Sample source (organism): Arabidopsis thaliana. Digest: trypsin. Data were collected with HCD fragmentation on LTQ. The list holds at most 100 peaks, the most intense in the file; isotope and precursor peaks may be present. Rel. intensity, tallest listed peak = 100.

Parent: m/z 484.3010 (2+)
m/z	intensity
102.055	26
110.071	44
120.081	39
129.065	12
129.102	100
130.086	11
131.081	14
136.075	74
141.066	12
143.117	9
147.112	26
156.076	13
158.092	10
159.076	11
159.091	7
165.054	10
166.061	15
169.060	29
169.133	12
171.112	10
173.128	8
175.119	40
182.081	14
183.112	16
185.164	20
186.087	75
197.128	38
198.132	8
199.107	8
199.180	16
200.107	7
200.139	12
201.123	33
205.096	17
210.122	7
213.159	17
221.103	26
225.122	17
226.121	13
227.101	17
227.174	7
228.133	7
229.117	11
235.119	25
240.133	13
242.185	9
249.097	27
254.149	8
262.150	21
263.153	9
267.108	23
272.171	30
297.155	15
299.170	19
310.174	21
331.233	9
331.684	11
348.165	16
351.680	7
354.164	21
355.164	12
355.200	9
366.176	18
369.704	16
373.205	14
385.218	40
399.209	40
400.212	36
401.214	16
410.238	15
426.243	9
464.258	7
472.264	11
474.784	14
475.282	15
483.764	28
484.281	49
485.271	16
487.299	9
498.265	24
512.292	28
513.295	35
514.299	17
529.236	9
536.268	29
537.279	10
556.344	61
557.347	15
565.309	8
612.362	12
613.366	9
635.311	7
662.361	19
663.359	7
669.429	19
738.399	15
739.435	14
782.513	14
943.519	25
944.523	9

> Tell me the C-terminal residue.
Residue: lysine (K).

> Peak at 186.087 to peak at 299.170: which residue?
The residue matching the gap of 113.083 is leucine or isoleucine (L/I), residue mass 113.084.

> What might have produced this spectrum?
GQIIPQAIK, probability 0.98

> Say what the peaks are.
129.102 = y1-H2O, 186.087 = b2, 556.344 = y5, 169.060 = b2-NH3, 147.112 = y1, 299.170 = b3, 669.429 = y6, 557.347 = y5 isotope, 782.513 = y7, 130.086 = y1-NH3, 158.092 = a2, 331.233 = y3, 242.185 = y2-H2O

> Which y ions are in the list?
y1, y3, y5, y6 and y7.

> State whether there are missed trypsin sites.
No missed cleavages.

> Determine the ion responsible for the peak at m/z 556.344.
m/z 556.344 is labelled y5, which refers to the last 5 residues (PQAIK), charge 1+.